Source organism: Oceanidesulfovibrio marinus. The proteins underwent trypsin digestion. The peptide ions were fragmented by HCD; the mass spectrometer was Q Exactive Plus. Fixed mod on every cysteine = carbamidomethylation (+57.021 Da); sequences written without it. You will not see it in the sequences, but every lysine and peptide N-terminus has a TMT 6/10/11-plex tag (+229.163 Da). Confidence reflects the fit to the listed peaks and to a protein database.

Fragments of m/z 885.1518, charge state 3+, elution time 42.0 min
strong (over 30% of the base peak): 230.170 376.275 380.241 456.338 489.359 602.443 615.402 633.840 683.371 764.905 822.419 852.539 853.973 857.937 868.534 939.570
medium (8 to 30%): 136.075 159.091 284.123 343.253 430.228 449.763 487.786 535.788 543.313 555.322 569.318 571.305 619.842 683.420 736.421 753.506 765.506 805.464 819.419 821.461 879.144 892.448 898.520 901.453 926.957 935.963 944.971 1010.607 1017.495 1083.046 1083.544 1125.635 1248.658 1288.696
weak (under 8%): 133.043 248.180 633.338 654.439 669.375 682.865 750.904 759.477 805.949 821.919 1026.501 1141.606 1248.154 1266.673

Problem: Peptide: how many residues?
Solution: 17 residues long.

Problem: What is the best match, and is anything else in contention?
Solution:
- GKDNTYEVYDASSYILK (99%)

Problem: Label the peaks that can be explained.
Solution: y1 at 376.275 | b7^2 at 633.840 | b10^2 at 822.419 | y2 at 489.359 | b8^2 at 683.371 | b3^2 at 380.241 | y3 at 602.443 | b11^2 at 857.937 | intact tag at 230.170 | y6 at 939.570 | b9^2 at 764.905 | y5 at 852.539 | y4 at 765.506 | y7 at 1010.607 | b12^2 at 901.453 | b13-H2O^2 at 935.963 | y8 at 1125.635 | b6^2 at 569.318 | y9 at 1288.696 | b14-H2O^2 at 1017.495 | Y immonium at 136.075 | precursor-H2O^3 at 879.144 | b7-H2O at 1248.658 | b15^2 iso1 at 1083.544 | b5^2 at 487.786 | b13^2 at 944.971 | b12-H2O^2 at 892.448 | b15^2 at 1083.046 | b14^2 at 1026.501 | b3 at 759.477 | b7 at 1266.673